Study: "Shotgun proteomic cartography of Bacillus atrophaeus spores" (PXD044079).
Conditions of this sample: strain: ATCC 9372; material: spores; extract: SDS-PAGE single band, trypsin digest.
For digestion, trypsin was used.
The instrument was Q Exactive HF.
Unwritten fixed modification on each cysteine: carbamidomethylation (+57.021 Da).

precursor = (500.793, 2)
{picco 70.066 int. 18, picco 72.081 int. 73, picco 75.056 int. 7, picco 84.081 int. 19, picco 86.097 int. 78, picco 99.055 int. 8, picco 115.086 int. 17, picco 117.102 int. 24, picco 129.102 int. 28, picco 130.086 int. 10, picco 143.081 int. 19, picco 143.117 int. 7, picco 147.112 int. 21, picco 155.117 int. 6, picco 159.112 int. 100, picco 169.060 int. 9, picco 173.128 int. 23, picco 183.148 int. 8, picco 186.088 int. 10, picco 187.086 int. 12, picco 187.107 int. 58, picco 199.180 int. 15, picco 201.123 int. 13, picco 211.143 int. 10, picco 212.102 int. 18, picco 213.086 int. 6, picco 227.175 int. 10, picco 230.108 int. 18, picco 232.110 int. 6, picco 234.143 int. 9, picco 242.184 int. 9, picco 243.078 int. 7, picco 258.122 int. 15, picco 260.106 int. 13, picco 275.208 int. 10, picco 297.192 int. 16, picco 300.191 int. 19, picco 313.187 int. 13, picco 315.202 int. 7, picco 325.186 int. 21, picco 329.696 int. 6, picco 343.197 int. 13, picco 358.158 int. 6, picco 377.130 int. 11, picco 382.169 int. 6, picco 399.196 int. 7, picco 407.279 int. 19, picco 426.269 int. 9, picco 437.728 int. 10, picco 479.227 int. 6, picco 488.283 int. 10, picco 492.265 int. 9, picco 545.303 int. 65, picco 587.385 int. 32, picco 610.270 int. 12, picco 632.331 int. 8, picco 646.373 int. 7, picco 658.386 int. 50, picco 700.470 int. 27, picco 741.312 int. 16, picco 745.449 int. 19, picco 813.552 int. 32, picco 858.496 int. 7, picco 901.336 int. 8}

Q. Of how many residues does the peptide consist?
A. Length: 11 residues.

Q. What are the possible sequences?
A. AASIIGGANVK
P(correct): 0.99

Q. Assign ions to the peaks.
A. immonium V = 72.08, immonium K-NH3 = 84.08, immonium L/I = 86.10, a2 = 115.09, y1-H2O = 129.10, y1-NH3 = 130.09, b2 = 143.08, y1 = 147.11, internal GGA = 186.09, b3-H2O = 212.10, a4 = 315.20, b4-H2O = 325.19, y7 2+ = 329.70, b4 = 343.20, y5 = 488.28, y6 = 545.30, y7 = 658.39, y9 = 858.50
Likely also present: SVLLAQIKK (2+), giving b2 = 187.11, y2 = 275.21, b3 = 300.19, y5 = 587.39, y6 = 700.47, y7 = 813.55